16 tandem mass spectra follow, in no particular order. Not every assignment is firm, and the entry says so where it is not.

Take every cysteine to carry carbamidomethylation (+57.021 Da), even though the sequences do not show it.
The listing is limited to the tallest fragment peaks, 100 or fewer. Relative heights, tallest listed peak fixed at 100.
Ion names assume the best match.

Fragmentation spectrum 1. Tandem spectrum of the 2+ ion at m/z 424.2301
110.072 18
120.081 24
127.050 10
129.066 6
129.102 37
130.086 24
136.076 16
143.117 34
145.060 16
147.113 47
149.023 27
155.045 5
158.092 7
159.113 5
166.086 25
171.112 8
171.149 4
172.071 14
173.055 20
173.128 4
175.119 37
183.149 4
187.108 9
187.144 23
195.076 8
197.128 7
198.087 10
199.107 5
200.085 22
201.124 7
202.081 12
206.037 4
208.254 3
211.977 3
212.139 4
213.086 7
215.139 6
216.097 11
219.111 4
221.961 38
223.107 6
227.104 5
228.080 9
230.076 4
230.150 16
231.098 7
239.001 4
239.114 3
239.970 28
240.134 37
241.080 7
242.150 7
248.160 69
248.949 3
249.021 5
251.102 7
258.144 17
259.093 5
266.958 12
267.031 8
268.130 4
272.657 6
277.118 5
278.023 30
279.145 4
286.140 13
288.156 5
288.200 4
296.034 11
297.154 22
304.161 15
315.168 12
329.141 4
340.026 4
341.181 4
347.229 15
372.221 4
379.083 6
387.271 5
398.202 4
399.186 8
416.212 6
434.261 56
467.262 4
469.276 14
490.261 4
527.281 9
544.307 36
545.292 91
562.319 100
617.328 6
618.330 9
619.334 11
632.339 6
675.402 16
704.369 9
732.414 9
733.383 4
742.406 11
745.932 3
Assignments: y1+ at 147.113 | y3+ at 347.229 | y5+ at 562.319 | y6+ at 675.402 | b2+ at 173.055 | b3+ at 286.140 | y1-H2O+ at 129.102 | y1-NH3+ at 130.086 | y5-H2O+ at 544.307 | y5-NH3+ at 545.292 | y5-H2O++ at 272.657 | b2-H2O+ at 155.045 | b3-H2O+ at 268.130 | a2+ at 145.060 | a3+ at 258.144 | int NIS-H2O at 297.154 | int NIS at 315.168 | int TNIS at 416.212
Possible identities:
1. DGLTNISK (prob. 0.50)
2. none of these (prob. 0.50)

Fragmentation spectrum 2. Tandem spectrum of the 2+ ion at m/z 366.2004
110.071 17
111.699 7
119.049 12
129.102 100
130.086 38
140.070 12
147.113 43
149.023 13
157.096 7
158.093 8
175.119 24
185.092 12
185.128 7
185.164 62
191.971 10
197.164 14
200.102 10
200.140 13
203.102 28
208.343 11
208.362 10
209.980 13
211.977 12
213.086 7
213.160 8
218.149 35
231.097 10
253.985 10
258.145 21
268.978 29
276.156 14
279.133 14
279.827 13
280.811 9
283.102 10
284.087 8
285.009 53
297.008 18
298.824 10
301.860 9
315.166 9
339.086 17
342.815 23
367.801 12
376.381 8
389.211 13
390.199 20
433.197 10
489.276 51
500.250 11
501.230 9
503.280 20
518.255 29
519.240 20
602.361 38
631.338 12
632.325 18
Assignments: y1+ at 147.113 | y2+ at 218.149 | y4+ at 390.199 | y5+ at 519.240 | y6+ at 632.325 | b2+ at 213.160 | y1-H2O+ at 129.102 | y1-NH3+ at 130.086 | y2-H2O+ at 200.140 | y3-H2O+ at 315.166 | y5-H2O+ at 501.230 | a2+ at 185.164
Possible identities:
1. VIEGDAK (prob. 0.85)
2. none of these (prob. 0.15)
Molecular formula: C31H54N8O12

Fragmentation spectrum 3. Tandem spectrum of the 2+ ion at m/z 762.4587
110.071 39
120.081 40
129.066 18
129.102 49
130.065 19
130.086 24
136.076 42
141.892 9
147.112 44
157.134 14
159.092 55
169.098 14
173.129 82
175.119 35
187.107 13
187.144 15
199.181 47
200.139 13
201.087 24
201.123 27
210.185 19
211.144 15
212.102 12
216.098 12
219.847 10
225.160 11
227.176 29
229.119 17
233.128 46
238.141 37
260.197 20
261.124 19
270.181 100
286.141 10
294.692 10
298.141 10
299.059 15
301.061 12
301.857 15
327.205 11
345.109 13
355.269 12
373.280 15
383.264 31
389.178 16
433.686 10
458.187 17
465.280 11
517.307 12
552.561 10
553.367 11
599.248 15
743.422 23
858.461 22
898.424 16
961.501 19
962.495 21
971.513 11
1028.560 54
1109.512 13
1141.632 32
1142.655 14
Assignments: y1+ at 147.112 | y2+ at 260.197 | y7+ at 743.422 | y8+ at 858.461 | y10+ at 1028.560 | y11+ at 1141.632 | b3+ at 270.181 | b4+ at 383.264 | b6+ at 553.367 | y1-NH3+ at 130.086 | a2+ at 129.102 | a4+ at 355.269 | int GLD at 286.141 | int PEA at 298.141
Possible identities:
1. GVLILGLDSPEAVLK (prob. 0.95)
Molecular formula: C70H122N16O21

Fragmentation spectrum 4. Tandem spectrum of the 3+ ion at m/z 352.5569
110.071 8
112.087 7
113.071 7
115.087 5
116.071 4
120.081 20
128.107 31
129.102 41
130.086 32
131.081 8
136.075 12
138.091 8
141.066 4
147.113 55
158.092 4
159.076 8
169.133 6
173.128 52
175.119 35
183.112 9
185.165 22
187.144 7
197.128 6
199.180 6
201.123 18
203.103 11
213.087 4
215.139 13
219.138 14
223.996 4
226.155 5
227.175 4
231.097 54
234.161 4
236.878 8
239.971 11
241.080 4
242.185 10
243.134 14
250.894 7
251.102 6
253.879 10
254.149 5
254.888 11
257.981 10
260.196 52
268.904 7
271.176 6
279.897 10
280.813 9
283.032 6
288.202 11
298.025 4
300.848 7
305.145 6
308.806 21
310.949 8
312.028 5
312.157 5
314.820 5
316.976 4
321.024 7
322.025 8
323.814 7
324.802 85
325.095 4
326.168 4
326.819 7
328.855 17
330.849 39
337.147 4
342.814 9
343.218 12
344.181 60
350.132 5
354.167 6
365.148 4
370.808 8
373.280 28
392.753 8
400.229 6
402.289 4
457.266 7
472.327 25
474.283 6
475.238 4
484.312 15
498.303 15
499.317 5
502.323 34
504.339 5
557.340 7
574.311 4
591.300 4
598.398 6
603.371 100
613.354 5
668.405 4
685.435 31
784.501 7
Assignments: nothing assigned
Possible identities: unknown

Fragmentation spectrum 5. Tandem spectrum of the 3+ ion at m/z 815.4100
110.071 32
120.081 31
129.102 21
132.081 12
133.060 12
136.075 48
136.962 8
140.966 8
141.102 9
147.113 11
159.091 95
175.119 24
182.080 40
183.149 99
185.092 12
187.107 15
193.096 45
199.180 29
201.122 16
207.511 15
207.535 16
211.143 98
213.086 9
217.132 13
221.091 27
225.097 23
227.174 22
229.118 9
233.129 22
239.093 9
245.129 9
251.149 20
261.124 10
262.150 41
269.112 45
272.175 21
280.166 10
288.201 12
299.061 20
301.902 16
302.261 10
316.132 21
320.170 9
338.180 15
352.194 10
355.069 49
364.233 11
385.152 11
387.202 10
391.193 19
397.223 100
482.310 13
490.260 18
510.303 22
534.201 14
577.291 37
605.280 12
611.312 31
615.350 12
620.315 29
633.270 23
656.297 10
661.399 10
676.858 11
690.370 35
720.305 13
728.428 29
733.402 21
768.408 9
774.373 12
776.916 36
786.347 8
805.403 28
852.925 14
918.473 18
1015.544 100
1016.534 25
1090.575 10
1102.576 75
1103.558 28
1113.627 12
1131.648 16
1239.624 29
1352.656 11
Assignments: nothing assigned
Possible identities: unknown

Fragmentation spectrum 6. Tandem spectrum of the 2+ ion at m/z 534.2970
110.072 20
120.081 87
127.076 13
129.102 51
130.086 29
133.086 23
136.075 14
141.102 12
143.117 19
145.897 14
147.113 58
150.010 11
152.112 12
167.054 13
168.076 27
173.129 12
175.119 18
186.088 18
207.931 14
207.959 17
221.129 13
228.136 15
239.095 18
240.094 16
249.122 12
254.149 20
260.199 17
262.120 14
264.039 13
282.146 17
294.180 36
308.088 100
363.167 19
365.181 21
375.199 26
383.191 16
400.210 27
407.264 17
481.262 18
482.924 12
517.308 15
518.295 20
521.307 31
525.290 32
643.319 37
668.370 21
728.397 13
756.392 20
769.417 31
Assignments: y1+ at 147.113 | y2+ at 294.180 | y3+ at 407.264 | y4+ at 521.307 | y5+ at 668.370 | y6+ at 769.417 | b2+ at 186.088 | y1-H2O+ at 129.102 | y1-NH3+ at 130.086 | b2-H2O+ at 168.076 | b3-NH3+ at 282.146 | b4-NH3+ at 383.191 | b6-H2O+ at 643.319 | b7-H2O+ at 756.392 | p-H2O++ at 525.290 | int TF-CO at 221.129 | int TF at 249.122 | int FN at 262.120 | int TFN at 363.167 | int FNL at 375.199 | immonium F at 120.081
Possible identities:
1. QGITFNLFK (prob. 0.99)
Molecular formula: C51H78N12O13

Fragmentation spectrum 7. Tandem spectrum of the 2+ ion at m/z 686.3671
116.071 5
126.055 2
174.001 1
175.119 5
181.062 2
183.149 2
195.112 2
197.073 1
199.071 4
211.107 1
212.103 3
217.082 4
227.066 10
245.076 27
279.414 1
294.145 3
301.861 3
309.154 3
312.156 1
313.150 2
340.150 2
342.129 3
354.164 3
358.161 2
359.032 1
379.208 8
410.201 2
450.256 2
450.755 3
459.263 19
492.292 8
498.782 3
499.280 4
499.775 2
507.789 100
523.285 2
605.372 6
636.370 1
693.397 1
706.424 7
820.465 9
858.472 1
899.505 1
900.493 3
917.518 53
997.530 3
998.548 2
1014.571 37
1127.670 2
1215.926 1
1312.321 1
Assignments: nothing assigned
Possible identities: unassigned

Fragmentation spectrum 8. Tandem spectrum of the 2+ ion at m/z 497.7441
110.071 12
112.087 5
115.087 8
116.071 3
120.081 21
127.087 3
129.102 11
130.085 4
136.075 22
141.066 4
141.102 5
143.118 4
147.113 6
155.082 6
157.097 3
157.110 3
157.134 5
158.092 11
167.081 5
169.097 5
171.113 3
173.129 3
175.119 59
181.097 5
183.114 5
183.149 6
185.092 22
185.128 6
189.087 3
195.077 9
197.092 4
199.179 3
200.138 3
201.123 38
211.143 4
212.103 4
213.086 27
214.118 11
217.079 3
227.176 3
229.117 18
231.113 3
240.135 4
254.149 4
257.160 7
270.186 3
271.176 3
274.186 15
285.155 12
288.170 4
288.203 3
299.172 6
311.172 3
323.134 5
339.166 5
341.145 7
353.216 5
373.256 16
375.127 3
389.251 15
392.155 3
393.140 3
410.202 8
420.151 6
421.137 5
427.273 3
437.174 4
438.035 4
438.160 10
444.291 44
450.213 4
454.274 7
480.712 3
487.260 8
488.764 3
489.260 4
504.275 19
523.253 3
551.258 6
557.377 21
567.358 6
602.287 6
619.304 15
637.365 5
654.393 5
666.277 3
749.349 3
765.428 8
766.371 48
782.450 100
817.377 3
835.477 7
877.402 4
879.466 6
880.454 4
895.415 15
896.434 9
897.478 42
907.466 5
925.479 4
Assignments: y1+ at 175.119 | y2+ at 288.203 | y3+ at 389.251 | y4+ at 504.275 | y5+ at 619.304 | y6+ at 766.371 | y7+ at 895.415 | b2+ at 229.117 | y1-H2O+ at 157.110 | y1-NH3+ at 158.092 | y2-NH3+ at 271.176 | y6-NH3+ at 749.349 | y7-H2O+ at 877.402 | a2+ at 201.123 | immonium R-NH3 at 112.087 | immonium F at 120.081
Possible identities:
1. VEFDDTLR (prob. 0.99)
Molecular formula: C43H67N11O16

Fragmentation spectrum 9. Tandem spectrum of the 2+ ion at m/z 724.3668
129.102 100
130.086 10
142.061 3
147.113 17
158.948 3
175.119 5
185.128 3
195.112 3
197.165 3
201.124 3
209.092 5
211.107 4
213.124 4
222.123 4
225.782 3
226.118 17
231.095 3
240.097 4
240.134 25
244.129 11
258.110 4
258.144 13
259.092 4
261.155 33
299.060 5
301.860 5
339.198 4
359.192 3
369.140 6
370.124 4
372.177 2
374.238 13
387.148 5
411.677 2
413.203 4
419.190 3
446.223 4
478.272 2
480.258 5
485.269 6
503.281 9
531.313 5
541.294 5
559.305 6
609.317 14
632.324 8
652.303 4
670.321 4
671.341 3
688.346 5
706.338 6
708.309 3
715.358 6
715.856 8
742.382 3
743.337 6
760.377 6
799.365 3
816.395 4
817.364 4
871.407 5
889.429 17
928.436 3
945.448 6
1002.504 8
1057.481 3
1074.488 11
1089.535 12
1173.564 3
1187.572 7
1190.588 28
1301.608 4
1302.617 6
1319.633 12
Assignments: nothing assigned
Possible identities: unassigned

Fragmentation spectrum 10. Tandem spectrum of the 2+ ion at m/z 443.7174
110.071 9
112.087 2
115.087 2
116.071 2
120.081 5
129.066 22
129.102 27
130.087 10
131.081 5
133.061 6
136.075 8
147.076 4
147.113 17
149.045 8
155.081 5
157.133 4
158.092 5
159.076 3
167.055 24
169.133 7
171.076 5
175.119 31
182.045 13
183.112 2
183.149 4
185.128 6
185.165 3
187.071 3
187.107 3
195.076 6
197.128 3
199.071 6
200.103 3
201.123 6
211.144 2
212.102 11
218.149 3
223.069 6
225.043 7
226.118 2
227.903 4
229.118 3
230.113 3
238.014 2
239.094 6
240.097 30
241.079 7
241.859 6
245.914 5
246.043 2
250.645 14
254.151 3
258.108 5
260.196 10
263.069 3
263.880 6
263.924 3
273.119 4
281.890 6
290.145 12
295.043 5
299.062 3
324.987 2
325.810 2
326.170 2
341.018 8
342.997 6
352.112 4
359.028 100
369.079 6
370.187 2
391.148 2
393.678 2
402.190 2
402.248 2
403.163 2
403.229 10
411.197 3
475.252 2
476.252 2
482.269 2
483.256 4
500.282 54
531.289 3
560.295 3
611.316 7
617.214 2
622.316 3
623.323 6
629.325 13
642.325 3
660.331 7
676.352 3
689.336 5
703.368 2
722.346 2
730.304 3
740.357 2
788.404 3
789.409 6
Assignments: y1+ at 175.119 | y2+ at 290.145 | y3+ at 403.229 | y4+ at 500.282 | y4++ at 250.645 | y5+ at 629.325 | b2+ at 258.108 | y1-NH3+ at 158.092 | y2-NH3+ at 273.119 | y4-H2O+ at 482.269 | y4-NH3+ at 483.256 | y5-H2O+ at 611.316 | y6-NH3+ at 740.357 | y6-H2O++ at 370.187 | b2-H2O+ at 240.097 | b2-NH3+ at 241.079 | a2+ at 230.113 | int PLD at 326.170 | immonium R-NH3 at 112.087
Possible identities:
1. EQEPLDR (prob. 0.90)
Molecular formula: C36H59N11O15

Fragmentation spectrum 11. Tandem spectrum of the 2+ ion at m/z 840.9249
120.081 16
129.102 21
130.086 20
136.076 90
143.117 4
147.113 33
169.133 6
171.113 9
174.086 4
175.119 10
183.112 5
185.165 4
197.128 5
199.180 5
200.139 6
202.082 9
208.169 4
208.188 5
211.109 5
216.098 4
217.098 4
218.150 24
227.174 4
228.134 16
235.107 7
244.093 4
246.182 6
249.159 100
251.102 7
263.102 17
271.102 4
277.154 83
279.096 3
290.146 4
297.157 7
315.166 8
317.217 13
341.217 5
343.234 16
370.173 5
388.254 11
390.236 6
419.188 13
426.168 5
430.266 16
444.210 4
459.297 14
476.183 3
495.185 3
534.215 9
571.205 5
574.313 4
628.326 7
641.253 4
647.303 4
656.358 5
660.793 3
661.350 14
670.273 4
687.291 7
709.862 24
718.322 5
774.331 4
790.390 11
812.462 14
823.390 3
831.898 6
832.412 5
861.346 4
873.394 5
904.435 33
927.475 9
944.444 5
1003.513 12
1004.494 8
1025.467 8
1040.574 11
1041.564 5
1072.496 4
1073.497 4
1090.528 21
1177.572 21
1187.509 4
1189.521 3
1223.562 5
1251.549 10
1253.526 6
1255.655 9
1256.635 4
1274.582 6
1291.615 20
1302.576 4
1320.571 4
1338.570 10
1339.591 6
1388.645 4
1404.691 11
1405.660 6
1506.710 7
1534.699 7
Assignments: y1+ at 147.113 | y2+ at 218.150 | y3+ at 317.217 | y4+ at 388.254 | y5+ at 459.297 | y6+ at 574.313 | y7+ at 661.350 | y8+ at 790.390 | y9+ at 904.435 | y10+ at 1003.513 | y11+ at 1090.528 | y12+ at 1177.572 | y13+ at 1291.615 | y14+ at 1404.691 | b2+ at 277.154 | b3+ at 390.236 | y1-H2O+ at 129.102 | y1-NH3+ at 130.086 | y2-H2O+ at 200.139 | y9-NH3++ at 444.210 | y11-NH3+ at 1073.497 | y13-NH3+ at 1274.582 | a2+ at 249.159 | p-NH3++ at 832.412 | int AV-CO at 143.117 | int AV at 171.113 | int NS-CO at 174.086 | int LL-CO at 199.180 | int NS at 202.082 | int NE-CO at 216.098 | int LL at 227.174 | int LN at 228.134 | int NE at 244.093 | int LNS-H2O at 297.157 | int LNS at 315.166 | int LLN at 341.217 | immonium Y at 136.076
Possible identities:
1. YLLNSSVNESDAAVAK (prob. 0.99)
Molecular formula: C72H117N19O27

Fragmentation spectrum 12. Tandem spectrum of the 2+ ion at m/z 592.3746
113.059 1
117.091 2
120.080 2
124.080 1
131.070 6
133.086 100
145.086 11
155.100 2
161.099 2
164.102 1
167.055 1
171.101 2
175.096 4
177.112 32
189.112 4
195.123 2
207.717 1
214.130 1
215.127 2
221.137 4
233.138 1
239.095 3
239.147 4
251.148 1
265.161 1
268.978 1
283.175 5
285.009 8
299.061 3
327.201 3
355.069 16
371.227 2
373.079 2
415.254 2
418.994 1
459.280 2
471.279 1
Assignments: nothing assigned
Possible identities: none found

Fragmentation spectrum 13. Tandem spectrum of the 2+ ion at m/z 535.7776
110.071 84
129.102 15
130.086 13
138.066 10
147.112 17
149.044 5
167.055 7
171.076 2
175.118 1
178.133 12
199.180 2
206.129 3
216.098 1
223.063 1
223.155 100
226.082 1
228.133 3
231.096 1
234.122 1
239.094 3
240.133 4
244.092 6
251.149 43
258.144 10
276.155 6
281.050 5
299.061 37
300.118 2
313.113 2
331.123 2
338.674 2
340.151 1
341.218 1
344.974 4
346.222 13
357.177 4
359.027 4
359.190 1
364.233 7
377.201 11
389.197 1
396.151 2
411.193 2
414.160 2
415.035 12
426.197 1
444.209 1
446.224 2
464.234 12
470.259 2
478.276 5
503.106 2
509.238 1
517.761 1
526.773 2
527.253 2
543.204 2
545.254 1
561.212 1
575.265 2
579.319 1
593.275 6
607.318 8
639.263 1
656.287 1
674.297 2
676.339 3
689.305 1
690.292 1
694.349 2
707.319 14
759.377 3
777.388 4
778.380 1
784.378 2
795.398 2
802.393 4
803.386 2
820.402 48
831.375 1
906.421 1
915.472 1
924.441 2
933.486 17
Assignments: y1+ at 147.112 | y5+ at 707.319 | y6+ at 820.402 | y7+ at 933.486 | b2+ at 251.149 | b3+ at 364.233 | b4++ at 240.133 | b7+ at 924.441 | y1-H2O+ at 129.102 | y1-NH3+ at 130.086 | y2-NH3+ at 258.144 | y4-NH3+ at 575.265 | y5-H2O+ at 689.305 | y5-NH3+ at 690.292 | y6-H2O+ at 802.393 | y7-H2O+ at 915.472 | b3-H2O+ at 346.222 | b7-H2O+ at 906.421 | a2+ at 223.155 | p-H2O++ at 526.773 | int DMWQ at 561.212 | immonium H at 110.071
Possible identities:
1. HIIDMWQK (prob. 0.80)
2. none of these (prob. 0.20)

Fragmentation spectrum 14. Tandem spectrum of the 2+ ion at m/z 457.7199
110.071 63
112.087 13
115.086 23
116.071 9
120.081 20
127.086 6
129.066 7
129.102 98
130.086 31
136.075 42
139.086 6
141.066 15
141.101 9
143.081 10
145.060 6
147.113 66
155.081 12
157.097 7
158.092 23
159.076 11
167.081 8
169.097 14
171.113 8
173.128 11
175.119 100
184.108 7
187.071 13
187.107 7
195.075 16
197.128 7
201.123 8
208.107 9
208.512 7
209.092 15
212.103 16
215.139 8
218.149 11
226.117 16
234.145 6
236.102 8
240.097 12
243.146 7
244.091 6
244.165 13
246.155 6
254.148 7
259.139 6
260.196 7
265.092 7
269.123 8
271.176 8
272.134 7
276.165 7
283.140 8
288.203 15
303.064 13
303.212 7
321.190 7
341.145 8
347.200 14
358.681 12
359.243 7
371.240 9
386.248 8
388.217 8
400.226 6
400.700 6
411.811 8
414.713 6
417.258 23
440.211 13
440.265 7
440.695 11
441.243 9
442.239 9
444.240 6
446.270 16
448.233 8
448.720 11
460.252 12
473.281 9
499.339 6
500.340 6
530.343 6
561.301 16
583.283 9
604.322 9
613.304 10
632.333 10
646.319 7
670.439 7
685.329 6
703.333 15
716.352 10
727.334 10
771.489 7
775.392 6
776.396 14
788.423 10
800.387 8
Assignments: nothing assigned
Possible identities: not identified

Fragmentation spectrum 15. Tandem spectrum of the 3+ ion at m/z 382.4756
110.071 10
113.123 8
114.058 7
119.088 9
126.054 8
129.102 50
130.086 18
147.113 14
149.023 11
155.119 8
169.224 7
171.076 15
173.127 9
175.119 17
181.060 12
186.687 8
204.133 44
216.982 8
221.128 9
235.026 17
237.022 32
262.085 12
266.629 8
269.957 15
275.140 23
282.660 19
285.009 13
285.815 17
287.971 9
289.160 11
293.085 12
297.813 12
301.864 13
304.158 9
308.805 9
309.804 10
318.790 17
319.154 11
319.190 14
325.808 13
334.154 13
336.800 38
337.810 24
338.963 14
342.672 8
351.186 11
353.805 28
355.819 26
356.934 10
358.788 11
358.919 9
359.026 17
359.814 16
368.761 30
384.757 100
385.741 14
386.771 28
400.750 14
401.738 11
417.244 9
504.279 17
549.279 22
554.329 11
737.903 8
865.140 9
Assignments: nothing assigned
Possible identities: unknown

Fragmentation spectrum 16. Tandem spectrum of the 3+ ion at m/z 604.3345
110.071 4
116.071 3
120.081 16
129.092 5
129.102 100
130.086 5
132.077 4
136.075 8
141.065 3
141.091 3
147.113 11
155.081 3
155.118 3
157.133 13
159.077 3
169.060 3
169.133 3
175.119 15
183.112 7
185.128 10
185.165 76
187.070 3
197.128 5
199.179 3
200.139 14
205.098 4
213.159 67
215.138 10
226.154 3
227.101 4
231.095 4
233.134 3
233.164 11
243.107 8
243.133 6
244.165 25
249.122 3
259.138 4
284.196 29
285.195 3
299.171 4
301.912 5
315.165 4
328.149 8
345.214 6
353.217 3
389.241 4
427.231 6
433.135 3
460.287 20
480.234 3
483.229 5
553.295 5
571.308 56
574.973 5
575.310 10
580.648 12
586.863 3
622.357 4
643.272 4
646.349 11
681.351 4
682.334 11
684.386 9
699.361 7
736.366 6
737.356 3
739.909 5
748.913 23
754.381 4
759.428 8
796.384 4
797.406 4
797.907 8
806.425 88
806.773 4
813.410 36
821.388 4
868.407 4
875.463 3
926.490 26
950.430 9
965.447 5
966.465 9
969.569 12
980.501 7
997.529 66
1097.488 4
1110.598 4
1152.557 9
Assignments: y1+ at 175.119 | y4+ at 460.287 | y5+ at 575.310 | y6+ at 646.349 | y7+ at 759.428 | y9+ at 969.569 | y12++ at 684.386 | y13++ at 748.913 | y14++ at 806.425 | y15+++ at 580.648 | b2+ at 200.139 | b3+ at 315.165 | y2-NH3+ at 259.138 | y13-H2O++ at 739.909 | y14-NH3++ at 797.907 | b2-NH3+ at 183.112
Possible identities:
1. AKDENQRPIIADALTR (prob. 0.98)
Molecular formula: C76H131N25O26

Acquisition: Digestion protease: trypsin. Recorded with HCD fragmentation (instrument: Q Exactive).